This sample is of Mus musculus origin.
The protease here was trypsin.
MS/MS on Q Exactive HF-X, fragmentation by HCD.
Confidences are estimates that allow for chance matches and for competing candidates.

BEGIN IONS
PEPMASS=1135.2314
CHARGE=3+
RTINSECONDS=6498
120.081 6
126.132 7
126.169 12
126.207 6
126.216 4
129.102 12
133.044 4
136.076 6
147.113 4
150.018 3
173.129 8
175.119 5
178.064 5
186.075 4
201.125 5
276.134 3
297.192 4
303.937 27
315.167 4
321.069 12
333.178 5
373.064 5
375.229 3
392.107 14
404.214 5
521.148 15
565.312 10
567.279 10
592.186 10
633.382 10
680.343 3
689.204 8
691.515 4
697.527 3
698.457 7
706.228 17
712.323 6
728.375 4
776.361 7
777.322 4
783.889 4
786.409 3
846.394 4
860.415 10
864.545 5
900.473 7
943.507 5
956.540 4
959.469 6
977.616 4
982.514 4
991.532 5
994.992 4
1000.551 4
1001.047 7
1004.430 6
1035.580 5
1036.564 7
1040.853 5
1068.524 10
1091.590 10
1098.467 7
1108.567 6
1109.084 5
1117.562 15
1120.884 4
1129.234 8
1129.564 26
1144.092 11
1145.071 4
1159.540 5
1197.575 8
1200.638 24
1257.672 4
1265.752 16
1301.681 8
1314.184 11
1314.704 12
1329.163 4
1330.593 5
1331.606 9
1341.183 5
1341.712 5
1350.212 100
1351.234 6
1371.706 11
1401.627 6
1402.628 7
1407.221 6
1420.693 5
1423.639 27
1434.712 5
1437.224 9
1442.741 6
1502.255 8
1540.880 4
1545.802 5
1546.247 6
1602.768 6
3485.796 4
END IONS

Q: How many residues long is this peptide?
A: 30 amino acid residues.

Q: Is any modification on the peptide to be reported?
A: No, none.

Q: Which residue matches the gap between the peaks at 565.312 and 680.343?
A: The gap comes to 115.031. The residue that fits is aspartate (D), residue mass 115.027.

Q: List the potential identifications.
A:
  SLNSEMDNILANLRLPAKPEVSSDEDVQYR, near certain, 99%

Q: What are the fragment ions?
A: 1423.639 -> y12, 1129.564 -> precursor-NH3+++, 1200.638 -> y21++, 1144.092 -> y20++, 1371.706 -> y24++, 1314.184 -> y23++, 565.312 -> y4, 1068.524 -> y28+++, 860.415 -> y15++, 1437.224 -> y25++, 173.129 -> a2, 1129.234 -> precursor-H2O+++, 776.361 -> y13++, 1098.467 -> y9, 136.076 -> Y immonium, 1108.567 -> y19++, 712.323 -> y12++, 1004.430 -> b9, 175.119 -> y1, 201.125 -> b2, 777.322 -> b7, 315.167 -> b3, 297.192 -> internal-PAK, 982.514 -> b18-NH3++, 994.992 -> y17++, 680.343 -> y5, 786.409 -> b14++
Apparently also in the isolation window: C[+57.0215]C[+57.0215]AEANPPAC[+57.0215]YGTVLAEFQPLVEEPKNLVK [z=3] - 147.113 -> y1, 321.069 -> b2, 392.107 -> b3, 521.148 -> b4, 592.186 -> b5, 698.457 -> y6, 706.228 -> b6, 956.540 -> y8, 1265.752 -> y11, 1540.880 -> y13